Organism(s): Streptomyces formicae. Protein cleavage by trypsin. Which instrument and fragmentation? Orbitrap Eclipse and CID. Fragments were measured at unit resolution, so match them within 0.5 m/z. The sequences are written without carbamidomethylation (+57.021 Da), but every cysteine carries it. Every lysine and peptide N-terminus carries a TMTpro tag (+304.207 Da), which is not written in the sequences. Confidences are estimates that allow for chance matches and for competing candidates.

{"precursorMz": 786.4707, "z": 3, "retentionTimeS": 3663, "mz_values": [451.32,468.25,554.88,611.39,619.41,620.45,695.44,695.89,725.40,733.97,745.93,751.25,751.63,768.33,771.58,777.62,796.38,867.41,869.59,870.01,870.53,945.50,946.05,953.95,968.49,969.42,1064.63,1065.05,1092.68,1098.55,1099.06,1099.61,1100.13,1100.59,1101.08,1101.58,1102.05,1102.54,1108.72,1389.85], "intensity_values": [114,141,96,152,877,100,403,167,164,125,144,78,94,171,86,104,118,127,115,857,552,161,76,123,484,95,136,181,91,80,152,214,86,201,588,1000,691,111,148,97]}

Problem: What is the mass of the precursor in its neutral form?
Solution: Take the m/z, subtract 1.00728, multiply what remains by 3, and you get 2356.390 Da.

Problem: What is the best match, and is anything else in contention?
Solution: YAGEAATPALGKPAK (confidence 0.99)

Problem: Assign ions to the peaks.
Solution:
y1: 451.32
y3: 619.41
y5: 1108.72
y5++: 554.88
y6++: 611.39
y8: 1389.85
y8++: 695.44
y9++: 745.93
b1: 468.25
b4: 725.40
b5: 796.38
b6: 867.41
b7: 968.49
b12++: 870.01
b14++: 953.95
y3 isotope: 620.45
b7 isotope: 969.42

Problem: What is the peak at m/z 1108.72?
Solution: Assignment for m/z 1108.72: y5, i.e. the last 5 residues (GKPAK), charge 1+.